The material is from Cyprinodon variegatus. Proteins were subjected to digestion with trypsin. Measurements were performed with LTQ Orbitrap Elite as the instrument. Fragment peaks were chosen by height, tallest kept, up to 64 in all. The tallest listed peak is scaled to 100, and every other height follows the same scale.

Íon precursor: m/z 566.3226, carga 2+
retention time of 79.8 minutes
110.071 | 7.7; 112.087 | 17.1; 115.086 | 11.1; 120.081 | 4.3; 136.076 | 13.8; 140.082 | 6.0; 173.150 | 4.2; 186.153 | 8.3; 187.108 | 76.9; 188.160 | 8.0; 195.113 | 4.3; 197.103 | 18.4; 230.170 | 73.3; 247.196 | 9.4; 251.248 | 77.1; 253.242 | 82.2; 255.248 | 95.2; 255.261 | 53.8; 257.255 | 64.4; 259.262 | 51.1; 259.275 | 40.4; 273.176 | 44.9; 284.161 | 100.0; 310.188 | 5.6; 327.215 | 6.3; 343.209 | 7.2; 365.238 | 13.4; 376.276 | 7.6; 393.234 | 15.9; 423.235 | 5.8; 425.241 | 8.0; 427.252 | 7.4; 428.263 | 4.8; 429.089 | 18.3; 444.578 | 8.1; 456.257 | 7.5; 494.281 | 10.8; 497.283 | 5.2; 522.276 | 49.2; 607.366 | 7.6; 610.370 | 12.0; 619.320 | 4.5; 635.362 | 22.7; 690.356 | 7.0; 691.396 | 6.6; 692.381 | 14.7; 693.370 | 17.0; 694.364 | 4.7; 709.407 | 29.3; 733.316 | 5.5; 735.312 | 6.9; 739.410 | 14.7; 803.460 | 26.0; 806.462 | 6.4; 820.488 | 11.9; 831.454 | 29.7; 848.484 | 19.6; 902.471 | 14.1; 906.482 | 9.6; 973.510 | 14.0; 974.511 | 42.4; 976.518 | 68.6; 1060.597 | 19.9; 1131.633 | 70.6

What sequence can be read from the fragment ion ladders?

Given a precursor m/z of 566.3226 and a charge of 2+, the neutral mass equals 1130.631 Da.

y ions read from the C-terminal end; the starting point is water plus a proton (19.018):
y2 187.108: +168.090 = a gap that may be A + P (this step gives no order)
y3 284.161: +97.053 = P
y5 497.283: +213.122 = a gap that may be G + R, or N + V (this step gives no order)
y6 610.370: +113.087 = L/I
y7 739.410: +129.040 = E
Going from the last y ion to the whole peptide (MH+): 392.23 = Y with the terminal +229.16

b ladder as read from the N-terminus, with a proton (1.007) as the base:
b1 393.234: +392.227 = Y with the terminal +229.16
b2 522.276: +129.042 = E
b3 635.362: +113.086 = L/I
b4 692.381: +57.019 = G
b5 848.484: +156.103 = R
Subtracting water and the last b ion from MH+: 265.14 = unidentified residues

The steps fix (tmt)-YELGRP(168.090 Da), where a mass stands for residues that they leave open. Leu and Ile weigh the same, so both are written L.

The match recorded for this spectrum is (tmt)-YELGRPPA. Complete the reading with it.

168.090 Da is PA, whose residues add up to 168.090.
Total: 1130.629 Da calculated, 1130.631 Da from the precursor.

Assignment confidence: 99%
Fragment ions: 187.108 [y2], 284.161 [y3], 497.283 [y5], 610.370 [y6], 739.410 [y7], 393.234 [b1], 522.276 [b2], 635.362 [b3], 692.381 [b4], 848.484 [b5], 423.235 [y4-NH3], 831.454 [b5-NH3], 365.238 [a1], 494.281 [a2], 607.366 [a3], 820.488 [a5], 1131.633 [p], 327.215 [int. LGR], 456.257 [int. ELGR], 112.087 [R-NH3 immonium], 136.076 [Y immonium], 230.170 [intact tag]